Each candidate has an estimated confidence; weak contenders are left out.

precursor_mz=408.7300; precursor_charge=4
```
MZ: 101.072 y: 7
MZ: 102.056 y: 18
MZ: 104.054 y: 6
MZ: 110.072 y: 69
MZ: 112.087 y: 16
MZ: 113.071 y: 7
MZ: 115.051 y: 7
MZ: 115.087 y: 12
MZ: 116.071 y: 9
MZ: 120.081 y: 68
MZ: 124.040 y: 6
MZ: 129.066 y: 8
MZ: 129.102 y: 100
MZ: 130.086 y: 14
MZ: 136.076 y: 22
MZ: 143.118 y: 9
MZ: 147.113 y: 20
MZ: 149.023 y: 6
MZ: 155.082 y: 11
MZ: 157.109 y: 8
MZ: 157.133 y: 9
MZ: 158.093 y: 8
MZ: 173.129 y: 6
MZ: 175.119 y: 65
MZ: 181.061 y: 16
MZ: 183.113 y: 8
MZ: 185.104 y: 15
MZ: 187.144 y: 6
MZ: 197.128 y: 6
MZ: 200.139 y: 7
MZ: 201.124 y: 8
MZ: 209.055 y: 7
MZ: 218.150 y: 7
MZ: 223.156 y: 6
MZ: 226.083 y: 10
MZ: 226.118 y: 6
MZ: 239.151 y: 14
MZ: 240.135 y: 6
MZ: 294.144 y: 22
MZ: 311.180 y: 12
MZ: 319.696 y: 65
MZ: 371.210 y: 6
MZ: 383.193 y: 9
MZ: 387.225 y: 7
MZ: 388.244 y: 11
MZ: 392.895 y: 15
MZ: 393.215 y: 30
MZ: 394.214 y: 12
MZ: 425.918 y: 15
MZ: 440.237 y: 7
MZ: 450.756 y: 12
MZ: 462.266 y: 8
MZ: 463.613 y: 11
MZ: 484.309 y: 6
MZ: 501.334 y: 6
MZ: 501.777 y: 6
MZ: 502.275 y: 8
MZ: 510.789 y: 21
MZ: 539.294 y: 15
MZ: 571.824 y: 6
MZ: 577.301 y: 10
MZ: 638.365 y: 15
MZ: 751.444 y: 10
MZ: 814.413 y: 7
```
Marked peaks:
175.119  y1 +R
388.244  y3 +GR
130.086  y3 3+
319.696  y5 2+ +HL
462.266  y8 2+ +GID
510.789  y9 2+ +P
392.895  y10 3+ +R
425.918  y11 3+ +V
463.613  y12 3+ +L
157.109  y1-H2O
158.093  y1-NH3
371.210  y3-NH3
311.180  y5-NH3 2+
501.777  y9-H2O 2+
502.275  y9-NH3 2+
226.083  b2-H2O
102.056  a1
383.193  int PGID
110.072  immonium H
112.087  immonium R-NH3
Peptide: ENLVRPGIDHLGRR (prob. 90%)
Chemical formula: C69H118N26O20
Monoisotopic mass: 1630.9016 Da
Precursor error: -6.5 ppm
Intensity explained: 40%
Bonds covered: 8 of 13
Source protein: SR-related and CTD-associated factor 8 (SCAF8, Q9UPN6)
Residues: 1069-1082
Taxon: Homo sapiens
Residues whose order the peaks leave open: E1-N2, G7-D9, H10-L11, G12-R13

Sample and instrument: Species of origin: Homo sapiens. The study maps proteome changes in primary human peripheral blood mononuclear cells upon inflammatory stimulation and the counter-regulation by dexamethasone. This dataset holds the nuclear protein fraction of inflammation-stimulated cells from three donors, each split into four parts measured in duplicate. Experimental condition: material: peripheral blood mononuclear cells; treatment: inflammatory stimulation; extract: nuclear proteins; method: Q Exactive LC-MS/MS. Enzyme: trypsin. Which fragmentation method? HCD.